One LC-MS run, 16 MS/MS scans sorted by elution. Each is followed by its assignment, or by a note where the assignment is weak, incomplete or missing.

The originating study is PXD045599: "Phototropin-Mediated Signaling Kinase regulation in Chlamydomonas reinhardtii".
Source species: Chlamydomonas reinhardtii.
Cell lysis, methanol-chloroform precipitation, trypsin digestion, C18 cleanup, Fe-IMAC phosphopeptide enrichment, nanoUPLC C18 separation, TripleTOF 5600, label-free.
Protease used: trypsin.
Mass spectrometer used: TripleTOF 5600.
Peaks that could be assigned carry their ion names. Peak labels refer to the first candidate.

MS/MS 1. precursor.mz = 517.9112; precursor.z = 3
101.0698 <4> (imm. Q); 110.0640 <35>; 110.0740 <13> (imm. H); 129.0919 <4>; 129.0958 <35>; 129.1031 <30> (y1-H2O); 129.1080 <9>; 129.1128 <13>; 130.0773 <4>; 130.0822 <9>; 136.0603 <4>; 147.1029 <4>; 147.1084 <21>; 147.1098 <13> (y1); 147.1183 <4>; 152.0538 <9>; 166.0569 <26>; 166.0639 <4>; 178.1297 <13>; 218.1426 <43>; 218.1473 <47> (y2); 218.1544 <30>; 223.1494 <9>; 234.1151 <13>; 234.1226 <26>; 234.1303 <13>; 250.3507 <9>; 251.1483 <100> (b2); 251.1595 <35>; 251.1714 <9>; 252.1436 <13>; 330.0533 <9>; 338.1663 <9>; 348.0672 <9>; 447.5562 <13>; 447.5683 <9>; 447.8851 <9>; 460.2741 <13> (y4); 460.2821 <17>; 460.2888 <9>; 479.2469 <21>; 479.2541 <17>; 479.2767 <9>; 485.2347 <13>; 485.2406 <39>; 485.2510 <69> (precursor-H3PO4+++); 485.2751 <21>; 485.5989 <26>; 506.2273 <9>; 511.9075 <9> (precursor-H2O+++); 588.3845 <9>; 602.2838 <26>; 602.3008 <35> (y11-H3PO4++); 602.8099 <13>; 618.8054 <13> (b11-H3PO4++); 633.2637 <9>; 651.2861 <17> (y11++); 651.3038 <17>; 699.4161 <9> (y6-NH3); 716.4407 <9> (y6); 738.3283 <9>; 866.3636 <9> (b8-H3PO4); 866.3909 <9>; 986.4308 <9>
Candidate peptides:
#1 LHSSDS[+79.9663]EQKLEAK - 35%
#2 LHS[+79.9663]SDSEQKLEAK - 25%
#3 LHSS[+79.9663]DSEQKLEAK - 25%
The peaks do not settle the modification site.
Source protein: ABC transporter domain-containing protein (CHLRE_12g547300v5, A0A2K3D6G1); Observed mass: 1550.712 Da

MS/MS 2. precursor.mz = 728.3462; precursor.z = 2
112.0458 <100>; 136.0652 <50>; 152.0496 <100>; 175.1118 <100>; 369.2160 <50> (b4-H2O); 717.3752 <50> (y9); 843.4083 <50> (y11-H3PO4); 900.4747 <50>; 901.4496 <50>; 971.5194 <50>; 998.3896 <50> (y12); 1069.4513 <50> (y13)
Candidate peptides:
#1 VSSIAGGS[+79.9663]GGGGTGGVR - 85%
#2 none of these - 15%
Source protein: Uncharacterized protein (CHLRE_17g740350v5, A0A2K3CRP9); Observed mass: 1454.678 Da

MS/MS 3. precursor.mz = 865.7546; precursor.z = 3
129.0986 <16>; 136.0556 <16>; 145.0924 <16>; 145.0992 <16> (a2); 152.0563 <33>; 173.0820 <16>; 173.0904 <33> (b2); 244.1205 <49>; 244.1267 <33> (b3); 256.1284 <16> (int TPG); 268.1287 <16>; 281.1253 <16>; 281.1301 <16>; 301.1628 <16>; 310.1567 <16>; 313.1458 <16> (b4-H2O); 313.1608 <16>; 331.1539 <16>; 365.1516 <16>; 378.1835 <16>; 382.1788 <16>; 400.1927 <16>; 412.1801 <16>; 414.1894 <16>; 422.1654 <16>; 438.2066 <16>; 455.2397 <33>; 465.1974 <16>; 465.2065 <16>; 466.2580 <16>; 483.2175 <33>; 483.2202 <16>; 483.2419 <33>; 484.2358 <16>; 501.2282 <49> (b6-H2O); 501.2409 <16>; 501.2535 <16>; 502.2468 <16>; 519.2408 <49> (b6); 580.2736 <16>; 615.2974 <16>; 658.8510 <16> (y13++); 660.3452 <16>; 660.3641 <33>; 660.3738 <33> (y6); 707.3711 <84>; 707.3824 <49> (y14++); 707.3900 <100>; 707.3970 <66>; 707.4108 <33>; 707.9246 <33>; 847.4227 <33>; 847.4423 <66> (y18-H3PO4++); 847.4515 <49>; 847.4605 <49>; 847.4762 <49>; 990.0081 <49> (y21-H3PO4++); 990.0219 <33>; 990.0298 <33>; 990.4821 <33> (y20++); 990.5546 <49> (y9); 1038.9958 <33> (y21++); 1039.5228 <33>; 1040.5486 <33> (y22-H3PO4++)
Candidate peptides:
#1 TAASSTPSTPGGS[+79.9663]PPGTASSRPPPPPR - 90%
Source protein: Uncharacterized protein (CHLRE_12g540700v5, A0A2K3D6Y3); Observed mass: 2594.242 Da

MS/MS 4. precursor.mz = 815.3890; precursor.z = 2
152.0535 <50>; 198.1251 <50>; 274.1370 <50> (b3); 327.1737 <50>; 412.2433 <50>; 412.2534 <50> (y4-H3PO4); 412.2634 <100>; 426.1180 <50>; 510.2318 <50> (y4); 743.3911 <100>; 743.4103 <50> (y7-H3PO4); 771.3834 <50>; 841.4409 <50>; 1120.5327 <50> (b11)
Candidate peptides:
#1 TATAQTTNPYAPVS[+79.9663]K - 60%
#2 none of these - 40%
Observed mass: 1628.763 Da

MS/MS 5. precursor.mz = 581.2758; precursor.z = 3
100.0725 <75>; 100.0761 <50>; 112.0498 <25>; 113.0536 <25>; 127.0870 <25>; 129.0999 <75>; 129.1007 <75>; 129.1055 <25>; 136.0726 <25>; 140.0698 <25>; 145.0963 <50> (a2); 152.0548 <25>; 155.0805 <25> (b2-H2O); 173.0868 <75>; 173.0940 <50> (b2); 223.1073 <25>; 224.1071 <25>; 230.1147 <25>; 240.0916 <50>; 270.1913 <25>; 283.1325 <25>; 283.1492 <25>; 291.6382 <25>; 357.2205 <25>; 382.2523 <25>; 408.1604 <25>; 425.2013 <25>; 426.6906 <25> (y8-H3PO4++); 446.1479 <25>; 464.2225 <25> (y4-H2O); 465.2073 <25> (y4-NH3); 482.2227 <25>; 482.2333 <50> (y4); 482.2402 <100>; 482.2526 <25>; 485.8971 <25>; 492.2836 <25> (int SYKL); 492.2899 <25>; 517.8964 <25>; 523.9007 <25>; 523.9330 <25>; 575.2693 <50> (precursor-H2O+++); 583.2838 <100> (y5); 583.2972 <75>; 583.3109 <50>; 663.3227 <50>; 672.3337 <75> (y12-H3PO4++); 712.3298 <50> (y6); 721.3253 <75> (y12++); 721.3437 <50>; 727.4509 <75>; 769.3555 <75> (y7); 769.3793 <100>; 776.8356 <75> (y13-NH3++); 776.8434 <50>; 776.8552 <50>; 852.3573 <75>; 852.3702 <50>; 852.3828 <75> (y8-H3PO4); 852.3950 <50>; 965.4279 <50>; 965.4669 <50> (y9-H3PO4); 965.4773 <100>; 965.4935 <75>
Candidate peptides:
#1 ATQSYKLT[+79.9663]GETGSYR - 98%
Source protein: Protein kinase domain-containing protein (CHLRE_12g507750v5, A0A2K3D2U5); Observed mass: 1740.806 Da

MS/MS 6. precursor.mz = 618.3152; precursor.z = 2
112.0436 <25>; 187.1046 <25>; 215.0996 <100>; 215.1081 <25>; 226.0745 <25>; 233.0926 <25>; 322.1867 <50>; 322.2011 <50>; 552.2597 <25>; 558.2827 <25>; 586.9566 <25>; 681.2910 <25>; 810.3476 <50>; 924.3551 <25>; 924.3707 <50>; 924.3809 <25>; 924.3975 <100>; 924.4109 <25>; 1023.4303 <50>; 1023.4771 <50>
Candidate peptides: none found
Observed mass: 1234.616 Da

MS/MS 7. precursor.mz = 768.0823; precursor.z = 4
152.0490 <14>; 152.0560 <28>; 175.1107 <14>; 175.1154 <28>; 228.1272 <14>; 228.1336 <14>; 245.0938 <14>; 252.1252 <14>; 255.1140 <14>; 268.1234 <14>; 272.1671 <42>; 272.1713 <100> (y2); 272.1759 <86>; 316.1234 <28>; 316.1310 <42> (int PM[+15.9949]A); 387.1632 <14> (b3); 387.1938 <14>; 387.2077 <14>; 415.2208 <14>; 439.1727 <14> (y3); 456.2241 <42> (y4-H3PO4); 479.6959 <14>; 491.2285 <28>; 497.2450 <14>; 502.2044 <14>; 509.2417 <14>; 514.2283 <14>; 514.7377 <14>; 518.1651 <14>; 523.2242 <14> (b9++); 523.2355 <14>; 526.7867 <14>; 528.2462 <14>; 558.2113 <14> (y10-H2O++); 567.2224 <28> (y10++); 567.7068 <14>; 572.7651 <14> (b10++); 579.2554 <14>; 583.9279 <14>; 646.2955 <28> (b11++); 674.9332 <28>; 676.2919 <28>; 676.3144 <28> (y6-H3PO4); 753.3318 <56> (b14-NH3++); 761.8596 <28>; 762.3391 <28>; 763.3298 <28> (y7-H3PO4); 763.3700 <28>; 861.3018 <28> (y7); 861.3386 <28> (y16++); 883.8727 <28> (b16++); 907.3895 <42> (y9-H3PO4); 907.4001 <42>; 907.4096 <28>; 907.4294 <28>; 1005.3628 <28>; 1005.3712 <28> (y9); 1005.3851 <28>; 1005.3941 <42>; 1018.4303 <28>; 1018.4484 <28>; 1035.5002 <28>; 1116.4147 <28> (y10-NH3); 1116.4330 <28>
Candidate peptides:
#1 RDDTVM[+15.9949]SHSVFGSSPM[+15.9949]AVQGSSGYDS[+79.9663]PR - 90%
Source protein: Pyruvate kinase (CHLRE_06g280950v5, A0A2K3DPM5); Observed mass: 3068.300 Da

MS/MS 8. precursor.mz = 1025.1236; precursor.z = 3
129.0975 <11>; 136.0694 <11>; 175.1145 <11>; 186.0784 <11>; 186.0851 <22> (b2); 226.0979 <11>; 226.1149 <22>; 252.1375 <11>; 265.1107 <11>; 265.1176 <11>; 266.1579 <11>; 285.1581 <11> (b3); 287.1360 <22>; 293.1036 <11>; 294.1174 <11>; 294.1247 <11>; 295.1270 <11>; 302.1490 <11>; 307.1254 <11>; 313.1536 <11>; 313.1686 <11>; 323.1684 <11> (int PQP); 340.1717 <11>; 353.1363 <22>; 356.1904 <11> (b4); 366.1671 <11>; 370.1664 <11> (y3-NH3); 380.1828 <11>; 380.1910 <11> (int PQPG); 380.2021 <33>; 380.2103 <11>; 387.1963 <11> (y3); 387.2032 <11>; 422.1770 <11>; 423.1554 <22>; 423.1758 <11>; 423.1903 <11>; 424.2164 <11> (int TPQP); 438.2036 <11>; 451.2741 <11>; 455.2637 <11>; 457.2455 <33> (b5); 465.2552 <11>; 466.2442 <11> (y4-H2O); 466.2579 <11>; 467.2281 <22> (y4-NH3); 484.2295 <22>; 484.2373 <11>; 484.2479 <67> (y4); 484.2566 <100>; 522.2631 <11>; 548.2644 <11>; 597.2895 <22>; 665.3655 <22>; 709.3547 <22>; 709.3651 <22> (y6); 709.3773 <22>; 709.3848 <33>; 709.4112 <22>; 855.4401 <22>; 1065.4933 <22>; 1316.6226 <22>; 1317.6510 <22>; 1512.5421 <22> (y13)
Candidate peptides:
#1 GQVATPAAGTPAVGGTPQPGS[+79.9663]EEGS[+79.9663]PQPPDR - 75%
#2 none of these - 25%
Observed mass: 3072.349 Da

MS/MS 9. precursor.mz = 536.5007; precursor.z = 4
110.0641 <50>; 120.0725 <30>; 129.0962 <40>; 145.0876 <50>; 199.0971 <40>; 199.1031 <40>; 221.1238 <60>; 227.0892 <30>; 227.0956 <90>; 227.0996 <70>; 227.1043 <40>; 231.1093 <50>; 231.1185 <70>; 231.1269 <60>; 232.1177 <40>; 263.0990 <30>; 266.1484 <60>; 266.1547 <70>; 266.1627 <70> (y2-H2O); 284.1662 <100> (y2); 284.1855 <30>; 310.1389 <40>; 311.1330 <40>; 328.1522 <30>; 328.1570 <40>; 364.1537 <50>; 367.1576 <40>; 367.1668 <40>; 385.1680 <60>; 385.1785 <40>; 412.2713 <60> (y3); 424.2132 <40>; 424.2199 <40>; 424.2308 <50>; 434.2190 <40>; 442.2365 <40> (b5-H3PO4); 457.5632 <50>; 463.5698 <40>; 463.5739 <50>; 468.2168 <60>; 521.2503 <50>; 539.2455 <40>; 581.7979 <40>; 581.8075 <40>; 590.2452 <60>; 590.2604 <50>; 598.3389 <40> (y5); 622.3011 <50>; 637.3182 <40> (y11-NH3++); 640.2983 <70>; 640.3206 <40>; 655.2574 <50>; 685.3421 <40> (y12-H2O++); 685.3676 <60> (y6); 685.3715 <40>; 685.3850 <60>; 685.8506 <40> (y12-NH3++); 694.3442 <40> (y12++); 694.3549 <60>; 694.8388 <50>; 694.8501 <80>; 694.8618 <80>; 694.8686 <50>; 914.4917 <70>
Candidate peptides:
#1 AT[+79.9663]SSIDTPETFDLSADKHK - 25%
#2 ATSS[+79.9663]IDTPETFDLSADKHK - 20%
#3 ATSSIDT[+79.9663]PETFDLSADKHK - 20%
#4 ATS[+79.9663]SIDTPETFDLSADKHK - 15%
#5 none of these - 20%
The peaks do not settle the modification site.
Source protein: Thioredoxin reductase (CHLRE_01g054150v5, A0A2K3E888); Observed mass: 2141.974 Da

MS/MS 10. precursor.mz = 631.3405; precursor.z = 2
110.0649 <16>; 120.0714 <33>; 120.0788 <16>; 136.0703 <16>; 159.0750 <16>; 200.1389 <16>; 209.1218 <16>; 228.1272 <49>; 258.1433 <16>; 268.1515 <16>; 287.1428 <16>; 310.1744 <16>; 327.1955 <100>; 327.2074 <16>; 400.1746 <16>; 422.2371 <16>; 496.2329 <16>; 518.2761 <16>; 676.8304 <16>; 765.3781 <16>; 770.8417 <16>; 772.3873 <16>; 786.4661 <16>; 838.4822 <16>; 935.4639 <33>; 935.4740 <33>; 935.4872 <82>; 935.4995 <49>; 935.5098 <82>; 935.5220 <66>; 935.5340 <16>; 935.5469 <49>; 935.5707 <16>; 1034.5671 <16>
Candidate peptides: no peptide assigned
Observed mass: 1260.666 Da

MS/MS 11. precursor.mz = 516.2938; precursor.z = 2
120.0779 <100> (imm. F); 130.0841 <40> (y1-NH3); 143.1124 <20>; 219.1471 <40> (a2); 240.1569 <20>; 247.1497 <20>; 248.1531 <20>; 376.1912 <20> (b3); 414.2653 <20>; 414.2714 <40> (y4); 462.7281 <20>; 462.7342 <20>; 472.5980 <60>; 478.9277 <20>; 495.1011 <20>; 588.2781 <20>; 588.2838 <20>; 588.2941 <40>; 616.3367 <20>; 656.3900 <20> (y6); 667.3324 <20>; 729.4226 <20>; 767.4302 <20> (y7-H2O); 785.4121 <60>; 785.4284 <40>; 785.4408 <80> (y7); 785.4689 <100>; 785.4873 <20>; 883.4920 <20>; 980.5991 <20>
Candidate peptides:
#1 FVELEPGLK - 75%
#2 none of these - 25%
Observed mass: 1030.573 Da

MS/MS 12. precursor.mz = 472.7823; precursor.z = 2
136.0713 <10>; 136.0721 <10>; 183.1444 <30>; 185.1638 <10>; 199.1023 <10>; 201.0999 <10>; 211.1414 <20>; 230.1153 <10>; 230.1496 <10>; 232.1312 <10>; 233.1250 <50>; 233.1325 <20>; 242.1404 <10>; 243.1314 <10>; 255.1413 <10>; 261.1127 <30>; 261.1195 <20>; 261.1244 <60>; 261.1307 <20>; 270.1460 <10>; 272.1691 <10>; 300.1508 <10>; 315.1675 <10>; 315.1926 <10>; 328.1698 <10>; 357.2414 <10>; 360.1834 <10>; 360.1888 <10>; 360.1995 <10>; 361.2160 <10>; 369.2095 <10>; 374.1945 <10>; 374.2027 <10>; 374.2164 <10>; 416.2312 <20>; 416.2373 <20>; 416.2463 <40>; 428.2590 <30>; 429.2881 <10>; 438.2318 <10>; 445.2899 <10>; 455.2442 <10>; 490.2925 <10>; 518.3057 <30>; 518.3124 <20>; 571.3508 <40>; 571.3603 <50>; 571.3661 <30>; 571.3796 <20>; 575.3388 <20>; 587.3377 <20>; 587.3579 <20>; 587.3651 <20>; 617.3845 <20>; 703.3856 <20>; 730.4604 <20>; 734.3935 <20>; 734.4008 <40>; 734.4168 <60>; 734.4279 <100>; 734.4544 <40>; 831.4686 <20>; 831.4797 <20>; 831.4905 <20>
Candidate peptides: no reliable match
Observed mass: 943.550 Da

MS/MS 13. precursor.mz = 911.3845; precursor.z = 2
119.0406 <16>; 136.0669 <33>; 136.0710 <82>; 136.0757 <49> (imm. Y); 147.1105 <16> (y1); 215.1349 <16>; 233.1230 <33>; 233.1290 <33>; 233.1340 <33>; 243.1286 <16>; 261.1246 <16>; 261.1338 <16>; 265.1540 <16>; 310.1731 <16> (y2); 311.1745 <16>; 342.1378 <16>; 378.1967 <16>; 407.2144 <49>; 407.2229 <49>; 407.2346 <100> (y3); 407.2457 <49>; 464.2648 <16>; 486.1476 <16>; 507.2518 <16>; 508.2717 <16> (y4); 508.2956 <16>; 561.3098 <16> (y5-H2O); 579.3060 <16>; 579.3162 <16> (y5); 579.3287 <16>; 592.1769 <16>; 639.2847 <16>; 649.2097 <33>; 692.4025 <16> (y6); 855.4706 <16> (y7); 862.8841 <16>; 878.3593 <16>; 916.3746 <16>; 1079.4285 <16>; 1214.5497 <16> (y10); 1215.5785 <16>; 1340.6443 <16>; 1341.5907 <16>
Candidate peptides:
#1 YGYGS[+79.9663]DDEYIATPYK - 80%
#2 YGY[+79.9663]GSDDEYIATPYK - 15%
The peaks do not settle the modification site.
Source protein: Uncharacterized protein (CHLRE_10g430350v5, A0A2K3D9T9); Observed mass: 1820.754 Da

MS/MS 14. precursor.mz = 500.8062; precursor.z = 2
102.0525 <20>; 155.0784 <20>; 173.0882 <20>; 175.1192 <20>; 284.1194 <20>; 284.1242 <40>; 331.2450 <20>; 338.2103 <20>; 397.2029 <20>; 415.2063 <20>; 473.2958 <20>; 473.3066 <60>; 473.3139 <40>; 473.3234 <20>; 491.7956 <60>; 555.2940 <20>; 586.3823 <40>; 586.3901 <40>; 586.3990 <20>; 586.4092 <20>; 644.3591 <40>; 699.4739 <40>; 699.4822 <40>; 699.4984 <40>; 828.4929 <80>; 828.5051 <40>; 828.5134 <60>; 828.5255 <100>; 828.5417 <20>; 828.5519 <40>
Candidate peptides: unidentified
Observed mass: 999.598 Da

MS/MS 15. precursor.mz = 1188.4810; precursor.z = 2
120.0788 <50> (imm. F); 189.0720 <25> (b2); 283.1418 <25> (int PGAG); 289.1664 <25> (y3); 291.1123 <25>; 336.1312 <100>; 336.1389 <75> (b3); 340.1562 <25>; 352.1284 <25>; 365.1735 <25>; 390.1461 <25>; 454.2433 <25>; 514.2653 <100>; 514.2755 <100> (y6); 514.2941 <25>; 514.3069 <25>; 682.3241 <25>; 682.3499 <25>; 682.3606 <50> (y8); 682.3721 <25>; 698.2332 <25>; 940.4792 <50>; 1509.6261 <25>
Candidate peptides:
#1 GMFVYGDPGDS[+79.9663]DDEEPAPGAGGR - 50%
#2 GMFVY[+79.9663]GDPGDSDDEEPAPGAGGR - 5%
#3 none of these - 45%
The peaks do not settle the modification site.
Observed mass: 2374.947 Da

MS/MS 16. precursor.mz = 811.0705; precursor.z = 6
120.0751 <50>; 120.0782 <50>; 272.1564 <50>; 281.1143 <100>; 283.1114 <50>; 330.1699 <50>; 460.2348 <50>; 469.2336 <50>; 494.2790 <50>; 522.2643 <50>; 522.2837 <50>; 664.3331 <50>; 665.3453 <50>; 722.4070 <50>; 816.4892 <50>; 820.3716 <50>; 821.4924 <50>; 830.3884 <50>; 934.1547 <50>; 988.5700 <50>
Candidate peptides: not identified
Observed mass: 4860.379 Da